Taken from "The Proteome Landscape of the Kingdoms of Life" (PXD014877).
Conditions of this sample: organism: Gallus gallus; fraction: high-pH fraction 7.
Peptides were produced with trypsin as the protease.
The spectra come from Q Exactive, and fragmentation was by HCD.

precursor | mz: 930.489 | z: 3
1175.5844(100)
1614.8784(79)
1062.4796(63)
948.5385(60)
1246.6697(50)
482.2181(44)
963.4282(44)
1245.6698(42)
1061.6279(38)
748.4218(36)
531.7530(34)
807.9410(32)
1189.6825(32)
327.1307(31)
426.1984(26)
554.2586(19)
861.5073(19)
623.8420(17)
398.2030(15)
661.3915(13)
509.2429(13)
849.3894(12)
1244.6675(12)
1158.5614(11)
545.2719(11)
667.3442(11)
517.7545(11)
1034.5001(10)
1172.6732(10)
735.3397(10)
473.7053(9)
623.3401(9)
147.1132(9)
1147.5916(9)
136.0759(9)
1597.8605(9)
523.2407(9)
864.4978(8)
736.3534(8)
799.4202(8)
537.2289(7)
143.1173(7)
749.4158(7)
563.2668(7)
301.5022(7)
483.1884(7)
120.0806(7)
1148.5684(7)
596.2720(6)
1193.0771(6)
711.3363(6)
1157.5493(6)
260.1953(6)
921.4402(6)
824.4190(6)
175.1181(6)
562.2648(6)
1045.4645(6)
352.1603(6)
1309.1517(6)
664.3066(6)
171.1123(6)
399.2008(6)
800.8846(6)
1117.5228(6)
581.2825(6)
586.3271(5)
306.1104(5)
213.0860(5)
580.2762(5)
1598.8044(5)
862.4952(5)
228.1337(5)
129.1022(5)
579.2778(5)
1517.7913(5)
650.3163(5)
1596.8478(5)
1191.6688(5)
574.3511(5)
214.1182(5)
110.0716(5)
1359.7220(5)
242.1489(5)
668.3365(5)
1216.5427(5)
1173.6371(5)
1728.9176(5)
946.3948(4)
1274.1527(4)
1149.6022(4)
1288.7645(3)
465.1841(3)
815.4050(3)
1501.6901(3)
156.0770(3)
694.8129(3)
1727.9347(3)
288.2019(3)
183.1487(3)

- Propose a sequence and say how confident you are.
  VDHPSQANNVIPDNVQLSLSSNSLLK
Confidence: very strong

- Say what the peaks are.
    110.0716 imm(H)
  129.1022 y_1-18
  147.1132 y_1
  213.0860 int PD
  214.1182 int NV
  228.1337 int VQ
  242.1489 int QL
  260.1953 y_2
  327.1307 int PDN
  352.1603 b_3
  399.2008 int ANNV
  426.1984 int PDNV
  473.7053 b_9-17(2+)
  482.2181 b_9(2+)
  523.2407 b_10-17(2+)
  531.7530 b_10(2+)
  554.2586 int PDNVQ
  574.3511 y_5
  661.3915 y_6
  664.3066 b_6
  667.3442 int PDNVQL
  735.3397 b_7
  748.4218 y_7
  799.4202 y_15-17(2+)
  800.8846 b_15(2+)
  807.9410 y_15(2+)
  849.3894 b_8
  861.5073 y_8
  864.4978 y_16(2+)
  946.3948 b_9-17
  948.5385 y_9
  963.4282 b_9
  1034.5001 a_10
  1045.4645 b_10-17
  1061.6279 y_10
  1062.4796 b_10
  1147.5916 a_11
  1158.5614 b_11-17
  1172.6732 y_11-17
  1175.5844 b_11
  1189.6825 y_11
  1288.7645 y_12
  1501.6901 b_14
  1596.8478 y_15-18
  1597.8605 y_15-17
  1614.8784 y_15
  1727.9347 y_16

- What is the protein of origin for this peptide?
  Host cell factor 1 (HCFC2, A0A8V0YF01, Gallus gallus), residues 438 to 463.

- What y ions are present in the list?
  y1, y2, y5, y6, y7, y8, y9, y10, y11, y12, y15 and y16.